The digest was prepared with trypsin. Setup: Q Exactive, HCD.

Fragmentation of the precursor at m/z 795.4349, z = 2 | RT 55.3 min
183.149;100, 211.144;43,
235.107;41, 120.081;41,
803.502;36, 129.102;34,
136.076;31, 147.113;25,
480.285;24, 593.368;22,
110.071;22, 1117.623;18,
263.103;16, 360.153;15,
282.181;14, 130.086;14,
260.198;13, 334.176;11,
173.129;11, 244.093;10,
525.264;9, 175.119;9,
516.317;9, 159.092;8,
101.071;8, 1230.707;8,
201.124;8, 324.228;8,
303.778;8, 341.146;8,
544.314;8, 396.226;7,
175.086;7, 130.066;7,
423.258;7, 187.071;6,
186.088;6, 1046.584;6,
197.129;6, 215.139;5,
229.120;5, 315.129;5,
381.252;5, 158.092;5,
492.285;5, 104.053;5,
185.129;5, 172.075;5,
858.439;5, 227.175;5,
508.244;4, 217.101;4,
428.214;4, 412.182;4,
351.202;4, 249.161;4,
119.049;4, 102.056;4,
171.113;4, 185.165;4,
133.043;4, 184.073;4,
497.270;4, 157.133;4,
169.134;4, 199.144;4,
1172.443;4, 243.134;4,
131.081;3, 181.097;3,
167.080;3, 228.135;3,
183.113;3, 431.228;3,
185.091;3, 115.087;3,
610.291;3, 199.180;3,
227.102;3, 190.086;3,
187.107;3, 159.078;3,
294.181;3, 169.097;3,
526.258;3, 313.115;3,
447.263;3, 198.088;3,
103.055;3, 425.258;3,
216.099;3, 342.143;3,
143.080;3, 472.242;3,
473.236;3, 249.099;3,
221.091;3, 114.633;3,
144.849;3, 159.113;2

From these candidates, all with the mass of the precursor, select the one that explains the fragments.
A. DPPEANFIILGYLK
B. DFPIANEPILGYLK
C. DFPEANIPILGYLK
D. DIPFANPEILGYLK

The answer is B.

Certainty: 99%
Fragment ions: y1 +K at 147.113; y2 +L at 260.198; y3 +Y at 423.258; y4 +G at 480.285; y5 +L at 593.368; y7 +PI at 803.502; y9 +NE at 1046.584; y10 +A at 1117.623; y11 +I at 1230.707; b2 +DF at 263.103; b3 +P at 360.153; b4 +I at 473.236; y1-18 at 129.102; y1-17 at 130.086; b3-18 at 342.143; b5-18 at 526.258; a2 at 235.107; int(PIA) at 282.181; int(ANE) at 315.129; int(PIL) at 324.228; int(LGY) at 334.176; int(NEP) at 341.146; int(PILG) at 381.252; int(PIAN) at 396.226; int(ANEP) at 412.182; int(IANE) at 428.214; int(ILGY) at 447.263; int(PIANE) at 525.264; int(PILGY) at 544.314; imm E at 102.056; imm F at 120.081; imm Y at 136.076